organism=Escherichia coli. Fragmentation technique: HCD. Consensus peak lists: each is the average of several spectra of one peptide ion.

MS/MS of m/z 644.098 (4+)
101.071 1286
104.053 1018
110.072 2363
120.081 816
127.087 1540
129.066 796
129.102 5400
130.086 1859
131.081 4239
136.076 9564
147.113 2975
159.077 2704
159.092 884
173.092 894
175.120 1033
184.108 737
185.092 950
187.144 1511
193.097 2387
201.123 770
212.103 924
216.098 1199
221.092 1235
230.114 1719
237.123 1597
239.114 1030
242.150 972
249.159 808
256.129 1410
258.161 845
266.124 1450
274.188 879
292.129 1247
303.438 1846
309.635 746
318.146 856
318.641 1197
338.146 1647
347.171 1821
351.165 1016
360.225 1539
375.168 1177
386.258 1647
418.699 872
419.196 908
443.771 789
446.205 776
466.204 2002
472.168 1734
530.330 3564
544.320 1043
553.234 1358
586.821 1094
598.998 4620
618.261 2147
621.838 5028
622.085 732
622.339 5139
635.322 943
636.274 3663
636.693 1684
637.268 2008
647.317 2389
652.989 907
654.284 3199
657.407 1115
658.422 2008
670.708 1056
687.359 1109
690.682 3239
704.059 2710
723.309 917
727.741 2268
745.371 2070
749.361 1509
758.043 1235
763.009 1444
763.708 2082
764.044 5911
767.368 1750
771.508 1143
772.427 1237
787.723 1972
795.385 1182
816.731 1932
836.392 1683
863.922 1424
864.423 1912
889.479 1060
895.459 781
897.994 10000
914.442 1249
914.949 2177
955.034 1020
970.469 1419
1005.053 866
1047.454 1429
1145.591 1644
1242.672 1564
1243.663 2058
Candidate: AGTYATTLPAGREGVIN[Deamidated]KDINGVVR
ID confidence: 99%
Alternative assignments: -
Explained intensity: 25% | Bonds covered: 12 of 24 | Taxon: Escherichia coli | Stretches of unproven order: A1-G2, P9-K18, N21-V23
Assignments: 175.120 [y1], 274.188 [y2], 544.320 [y5], 657.407 [y6], 772.427 [y7], 897.994 [y17^2], 598.998 [y17^3], 636.693 [y18^3], 1005.053 [y19^2], 704.059 [y20^3], 727.741 [y21^3], 586.821 [y22^4], 129.066 [b2], 230.114 [b3], 889.479 [y17-17^2], 1242.672 [y24-18^2], 212.103 [b3-18], 375.168 [b4-18], 446.205 [b5-18], 101.071 [a2], 136.076 [immonium Y]